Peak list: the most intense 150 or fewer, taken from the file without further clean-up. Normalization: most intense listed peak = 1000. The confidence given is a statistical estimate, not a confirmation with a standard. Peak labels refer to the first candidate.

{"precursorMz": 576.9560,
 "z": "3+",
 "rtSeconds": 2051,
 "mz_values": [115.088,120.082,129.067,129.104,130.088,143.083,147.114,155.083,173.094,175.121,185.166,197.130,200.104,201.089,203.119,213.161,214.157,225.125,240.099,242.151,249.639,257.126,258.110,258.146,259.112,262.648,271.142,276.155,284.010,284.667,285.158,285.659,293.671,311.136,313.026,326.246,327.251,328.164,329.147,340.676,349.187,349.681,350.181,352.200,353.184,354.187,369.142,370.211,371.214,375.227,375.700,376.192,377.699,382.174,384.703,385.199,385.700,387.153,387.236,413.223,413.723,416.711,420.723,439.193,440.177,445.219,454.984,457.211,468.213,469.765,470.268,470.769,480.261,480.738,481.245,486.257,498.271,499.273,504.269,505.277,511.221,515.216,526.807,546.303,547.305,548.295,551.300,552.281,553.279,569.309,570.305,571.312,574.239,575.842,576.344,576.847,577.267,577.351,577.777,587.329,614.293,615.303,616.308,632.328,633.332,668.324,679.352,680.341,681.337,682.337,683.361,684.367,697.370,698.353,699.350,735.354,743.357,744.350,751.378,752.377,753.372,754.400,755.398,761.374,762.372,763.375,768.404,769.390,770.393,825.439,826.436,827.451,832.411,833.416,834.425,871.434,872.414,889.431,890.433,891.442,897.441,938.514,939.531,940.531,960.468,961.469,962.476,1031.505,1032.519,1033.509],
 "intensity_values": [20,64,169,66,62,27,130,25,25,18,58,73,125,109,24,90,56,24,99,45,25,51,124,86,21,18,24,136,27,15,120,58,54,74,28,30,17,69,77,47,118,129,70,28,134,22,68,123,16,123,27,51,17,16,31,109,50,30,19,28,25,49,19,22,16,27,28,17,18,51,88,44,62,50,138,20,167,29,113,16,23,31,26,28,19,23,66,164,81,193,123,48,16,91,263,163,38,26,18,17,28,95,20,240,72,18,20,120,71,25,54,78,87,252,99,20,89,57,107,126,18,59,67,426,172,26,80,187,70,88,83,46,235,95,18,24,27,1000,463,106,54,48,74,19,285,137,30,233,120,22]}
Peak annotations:
- 889.431: y8
- 890.433: y8 M+1
- 761.374: y6
- 960.468: y9
- 698.353: b6
- 632.328: y5
- 832.411: y7
- 1031.505: y10
- 569.309: b5
- 769.390: b7
- 762.372: y6 M+1
- 129.067: int(AG)
- 498.271: b4
- 552.281: b5-NH3
- 481.245: b4-NH3
- 961.469: y9 M+1
- 276.155: y2
- 353.184: b3-NH3
- 147.114: y1
- 200.104: int(QA)
- 258.110: int(EQ)
- 370.211: b3
- 375.227: y3
- 680.341: b6-H2O
- 504.269: y4
- 201.089: int(AQ[Deamidated])
- 751.378: b7-H2O
- 891.442: y8 M+2
- 699.350: b6 M+1
- 240.099: int(EQ-H2O)
- 615.303: y5-NH3
- 833.416: y7 M+1
- 743.357: y6-H2O
- 258.146: y2-H2O
- 329.147: int(QAQ[Deamidated])
- 633.332: y5 M+1
- 770.393: b7 M+1
- 328.164: int(QQA)
- 369.142: int(EQE-H2O)
- 551.300: b5-H2O
- 129.104: y1-H2O
- 480.261: b4-H2O
- 130.088: y1-NH3
- 744.350: y14^2+
- 214.157: a2
- 897.441: b9
- 257.126: int(QQ)
- 480.738: y9^2+
- 416.711: y7^2+
- 242.151: b2
- 962.476: y9 M+2
- 387.153: int(EQE)
- 499.273: b4 M+1
- 352.200: b3-H2O
- 143.083: int(AA)
- 872.414: y8-NH3
- 445.219: y8^2+
- 763.375: y6 M+2
- 173.094: int(AQ[Deamidated]-CO)
- 225.125: b2-NH3
- 271.142: int(AAGA)
- 354.187: b3-NH3 M+1
- 259.112: int(EQ) M+1
- 115.088: int(AA-CO)
- 616.308: y5-NH3 M+1
- 735.354: y14-H2O^2+
- 486.257: y4-H2O
- 834.425: y7 M+2
- 371.214: b3 M+1
Suggested sequence: QLQQAQ[Deamidated]AAGAEQEVEK (prob. 0.85); or QLQQAQAAGAEQEVEK isolated at M+1 (prob. 0.15)
A deamidated peptide is hard to tell from a heavier isotope of the unmodified one.
Mods: deamidation on Q6; Molecular formula: C71H117N21O29; Species: Homo sapiens; Order taken from the database: Q1-L2

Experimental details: Sample from Homo sapiens. Digested with trypsin. The fragments were produced by HCD.